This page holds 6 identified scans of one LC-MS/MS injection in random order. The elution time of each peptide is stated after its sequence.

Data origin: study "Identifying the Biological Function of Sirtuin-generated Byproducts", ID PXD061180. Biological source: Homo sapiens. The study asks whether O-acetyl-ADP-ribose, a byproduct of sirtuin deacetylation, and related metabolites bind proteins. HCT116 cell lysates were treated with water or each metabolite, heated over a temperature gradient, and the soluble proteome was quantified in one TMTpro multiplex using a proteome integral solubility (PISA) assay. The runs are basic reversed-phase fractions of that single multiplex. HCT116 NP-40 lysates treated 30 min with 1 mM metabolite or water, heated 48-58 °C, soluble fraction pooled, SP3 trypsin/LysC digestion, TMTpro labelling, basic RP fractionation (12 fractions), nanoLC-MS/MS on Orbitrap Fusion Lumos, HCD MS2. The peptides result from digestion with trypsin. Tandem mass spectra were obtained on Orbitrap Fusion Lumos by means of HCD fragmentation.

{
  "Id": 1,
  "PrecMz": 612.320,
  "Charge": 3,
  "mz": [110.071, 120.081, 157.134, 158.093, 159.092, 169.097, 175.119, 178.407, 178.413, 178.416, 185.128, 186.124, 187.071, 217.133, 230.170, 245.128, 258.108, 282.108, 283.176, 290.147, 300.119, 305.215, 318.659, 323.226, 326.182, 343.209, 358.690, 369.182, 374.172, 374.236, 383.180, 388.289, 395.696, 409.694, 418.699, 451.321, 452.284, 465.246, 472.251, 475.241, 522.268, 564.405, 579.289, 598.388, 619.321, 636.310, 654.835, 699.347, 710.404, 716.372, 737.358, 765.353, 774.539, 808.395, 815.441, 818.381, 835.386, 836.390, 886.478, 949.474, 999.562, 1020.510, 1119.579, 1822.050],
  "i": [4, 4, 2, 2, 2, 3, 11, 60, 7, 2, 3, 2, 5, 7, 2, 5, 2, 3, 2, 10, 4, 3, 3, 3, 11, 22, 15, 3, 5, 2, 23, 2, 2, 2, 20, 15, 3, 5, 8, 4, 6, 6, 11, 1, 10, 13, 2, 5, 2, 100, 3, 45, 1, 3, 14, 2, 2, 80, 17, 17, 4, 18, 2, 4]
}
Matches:
#1 (tmtpro)-C(cam)GGGEALAVPFEPAR 0.99
Peaks accounted for: 175.12 is y1 | 343.21 is y3 | 472.25 is y4 | 619.32 is y5 | 716.37 is y6 | 358.69 is y6^2+ | 815.44 is y7 | 886.48 is y8 | 999.56 is y9 | 465.25 is b1 | 522.27 is b2 | 579.29 is b3 | 636.31 is b4 | 765.35 is b5 | 836.39 is b6 | 949.47 is b7 | 1020.51 is b8 | 1119.58 is b9 | 158.09 is y1-17 | 326.18 is y3-17 | 699.35 is y6-17 | 818.38 is b6-18 | 737.36 is a5 | 808.40 is a6 | 157.13 is int. AL-28 | 169.10 is int. PA | 185.13 is int. AL | 187.07 is int. GE | 217.13 is int. PF-28 | 245.13 is int. PF | 258.11 is int. GEA | 374.17 is int. PFE | 120.08 is immonium F | 305.22 is tag ion
Retention time: 47.2 min

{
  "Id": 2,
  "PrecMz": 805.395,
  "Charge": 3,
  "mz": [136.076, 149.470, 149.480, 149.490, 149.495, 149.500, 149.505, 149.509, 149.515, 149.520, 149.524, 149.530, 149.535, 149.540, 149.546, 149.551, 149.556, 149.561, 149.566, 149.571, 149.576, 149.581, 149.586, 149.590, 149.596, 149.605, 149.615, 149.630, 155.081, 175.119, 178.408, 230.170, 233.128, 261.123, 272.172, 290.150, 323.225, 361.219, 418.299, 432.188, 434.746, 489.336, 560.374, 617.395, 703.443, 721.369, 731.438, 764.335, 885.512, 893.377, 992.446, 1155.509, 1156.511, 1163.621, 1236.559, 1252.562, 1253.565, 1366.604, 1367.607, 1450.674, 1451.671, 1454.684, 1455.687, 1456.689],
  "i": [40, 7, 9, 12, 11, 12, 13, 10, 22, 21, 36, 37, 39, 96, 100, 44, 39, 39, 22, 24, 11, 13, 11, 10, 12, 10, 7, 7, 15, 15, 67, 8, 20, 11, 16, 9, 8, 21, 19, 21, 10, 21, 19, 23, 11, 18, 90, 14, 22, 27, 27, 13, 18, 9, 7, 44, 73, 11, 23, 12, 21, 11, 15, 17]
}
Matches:
#1 (tmtpro)-LAAGNPGYNPYVEC(cam)QDSVR 0.99
Peaks accounted for: 175.12 is y1 | 361.22 is y3 | 764.34 is y6 | 893.38 is y7 | 992.45 is y8 | 1155.51 is y9 | 1252.56 is y10 | 1366.60 is y11 | 418.30 is b1 | 489.34 is b2 | 560.37 is b3 | 617.40 is b4 | 731.44 is b5 | 885.51 is b7 | 703.44 is a5 | 432.19 is int. NPGY | 136.08 is immonium Y | 1156.51 is y9 13C
Retention time: 32.1 min

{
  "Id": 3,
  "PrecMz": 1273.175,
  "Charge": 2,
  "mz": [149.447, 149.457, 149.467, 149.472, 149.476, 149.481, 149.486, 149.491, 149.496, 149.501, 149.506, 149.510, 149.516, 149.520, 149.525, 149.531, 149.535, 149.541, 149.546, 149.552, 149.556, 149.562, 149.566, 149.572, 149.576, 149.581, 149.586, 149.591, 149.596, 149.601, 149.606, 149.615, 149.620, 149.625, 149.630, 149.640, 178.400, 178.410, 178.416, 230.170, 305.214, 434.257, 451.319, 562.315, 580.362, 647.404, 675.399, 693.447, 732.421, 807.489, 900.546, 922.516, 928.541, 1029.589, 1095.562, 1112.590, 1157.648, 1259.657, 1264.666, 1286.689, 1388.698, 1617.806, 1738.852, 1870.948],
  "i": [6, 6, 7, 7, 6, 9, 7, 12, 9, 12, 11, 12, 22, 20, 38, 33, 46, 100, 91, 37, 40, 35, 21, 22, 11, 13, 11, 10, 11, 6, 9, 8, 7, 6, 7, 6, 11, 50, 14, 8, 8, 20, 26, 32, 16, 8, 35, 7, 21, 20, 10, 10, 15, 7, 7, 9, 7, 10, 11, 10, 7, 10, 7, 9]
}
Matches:
#1 (tmtpro)-EQLGPVTQEFW(kyn)DNLEK(tmtpro) 0.90
Peaks accounted for: 451.32 is y1 | 580.36 is y2 | 693.45 is y3 | 807.49 is y4 | 922.52 is y5 | 1112.59 is y6 | 1259.66 is y7 | 1388.70 is y8 | 1617.81 is y10 | 1870.95 is y13 | 434.26 is b1 | 562.32 is b2 | 675.40 is b3 | 732.42 is b4 | 928.54 is b6 | 1029.59 is b7 | 1157.65 is b8 | 1286.69 is b9 | 1738.85 is b12 | 1095.56 is y6-17 | 647.40 is a3 | 900.55 is a6 | 1264.67 is precursor-17^2+ | 305.21 is tag ion
Retention time: 83.0 min

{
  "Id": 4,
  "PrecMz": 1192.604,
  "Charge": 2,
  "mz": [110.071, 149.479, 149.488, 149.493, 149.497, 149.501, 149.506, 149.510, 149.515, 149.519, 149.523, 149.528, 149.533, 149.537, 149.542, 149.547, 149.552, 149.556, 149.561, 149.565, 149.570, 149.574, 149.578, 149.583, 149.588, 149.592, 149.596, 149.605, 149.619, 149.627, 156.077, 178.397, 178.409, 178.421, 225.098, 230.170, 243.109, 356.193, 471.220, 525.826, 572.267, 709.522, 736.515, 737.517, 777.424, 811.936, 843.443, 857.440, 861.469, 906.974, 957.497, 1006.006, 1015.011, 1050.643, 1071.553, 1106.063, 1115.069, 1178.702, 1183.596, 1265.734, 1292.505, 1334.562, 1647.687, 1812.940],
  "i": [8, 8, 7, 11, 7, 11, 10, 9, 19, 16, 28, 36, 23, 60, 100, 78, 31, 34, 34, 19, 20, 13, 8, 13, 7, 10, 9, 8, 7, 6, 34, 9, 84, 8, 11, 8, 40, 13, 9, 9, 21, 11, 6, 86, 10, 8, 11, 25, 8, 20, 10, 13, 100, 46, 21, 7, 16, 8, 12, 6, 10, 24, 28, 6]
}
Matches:
#1 (tmtpro)-K(tmtpro)PTDGASSSNC(cam)VTDISH 0.99
Peaks accounted for: 156.08 is y1 | 243.11 is y2 | 356.19 is y3 | 471.22 is y4 | 572.27 is y5 | 1334.56 is y13 | 1647.69 is y16 | 737.52 is b1 | 1050.64 is b4 | 1178.70 is b6 | 1265.73 is b7 | 777.42 is b10^2+ | 857.44 is b11^2+ | 1812.94 is b12 | 906.97 is b12^2+ | 957.50 is b13^2+ | 1015.01 is b14^2+ | 1071.55 is b15^2+ | 1115.07 is b16^2+ | 225.10 is y2-18 | 1006.01 is b14-18^2+ | 1106.06 is b16-18^2+ | 709.52 is a1 | 1183.60 is precursor-18^2+ | 110.07 is immonium H
Retention time: 12.1 min

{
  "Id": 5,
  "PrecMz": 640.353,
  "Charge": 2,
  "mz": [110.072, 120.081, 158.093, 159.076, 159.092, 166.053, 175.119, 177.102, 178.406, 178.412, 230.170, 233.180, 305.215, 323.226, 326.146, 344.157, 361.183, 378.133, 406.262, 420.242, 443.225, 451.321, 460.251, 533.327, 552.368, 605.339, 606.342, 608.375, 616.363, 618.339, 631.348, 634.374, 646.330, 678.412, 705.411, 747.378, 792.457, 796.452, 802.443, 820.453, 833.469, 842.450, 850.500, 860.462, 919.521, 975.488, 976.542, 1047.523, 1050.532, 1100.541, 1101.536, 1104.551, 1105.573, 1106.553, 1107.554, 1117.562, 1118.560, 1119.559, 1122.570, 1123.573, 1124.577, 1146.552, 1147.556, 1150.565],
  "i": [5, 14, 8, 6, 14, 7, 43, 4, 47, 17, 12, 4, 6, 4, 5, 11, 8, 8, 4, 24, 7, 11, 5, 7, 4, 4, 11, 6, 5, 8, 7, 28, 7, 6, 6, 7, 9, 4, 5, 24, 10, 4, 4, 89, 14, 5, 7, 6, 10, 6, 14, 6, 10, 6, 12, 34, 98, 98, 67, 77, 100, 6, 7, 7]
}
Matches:
#1 (tmtpro)-DLTWVGER 0.99
Peaks accounted for: 175.12 is y1 | 361.18 is y3 | 460.25 is y4 | 646.33 is y5 | 747.38 is y6 | 860.46 is y7 | 420.24 is b1 | 533.33 is b2 | 634.37 is b3 | 820.45 is b4 | 919.52 is b5 | 976.54 is b6 | 158.09 is y1-17 | 344.16 is y3-17 | 443.23 is y4-17 | 842.45 is y7-18 | 616.36 is b3-18 | 802.44 is b4-18 | 792.46 is a4 | 631.35 is precursor-18^2+ | 159.09 is immonium W | 305.22 is tag ion
Retention time: 33.5 min

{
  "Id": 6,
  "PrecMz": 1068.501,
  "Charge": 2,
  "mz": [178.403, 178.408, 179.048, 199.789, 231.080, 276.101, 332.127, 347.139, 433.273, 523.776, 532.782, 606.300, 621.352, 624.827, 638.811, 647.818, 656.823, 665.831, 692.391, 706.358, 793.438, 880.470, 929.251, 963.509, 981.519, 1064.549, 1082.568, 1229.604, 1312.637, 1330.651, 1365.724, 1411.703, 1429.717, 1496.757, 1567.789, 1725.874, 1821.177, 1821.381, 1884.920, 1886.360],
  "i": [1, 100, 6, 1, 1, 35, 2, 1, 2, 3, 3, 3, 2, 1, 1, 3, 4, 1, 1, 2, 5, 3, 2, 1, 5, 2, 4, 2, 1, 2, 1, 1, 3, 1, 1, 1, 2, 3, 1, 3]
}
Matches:
#1 (tmtpro)-QTSATSTTM(ox)TVMATGAPC(cam) 0.99
Peaks accounted for: 179.05 is y1 | 276.10 is y2 | 347.14 is y3 | 433.27 is b1 | 621.35 is b3 | 692.39 is b4 | 793.44 is b5 | 880.47 is b6 | 981.52 is b7 | 1082.57 is b8 | 1229.60 is b9 | 1330.65 is b10 | 1429.72 is b11 | 963.51 is b7-18 | 1064.55 is b8-18 | 1312.64 is b10-18 | 1365.72 is b11-64 | 1411.70 is b11-18 | 1496.76 is b12-64 | 1567.79 is b13-64 | 1725.87 is b15-64
Retention time: 21.5 min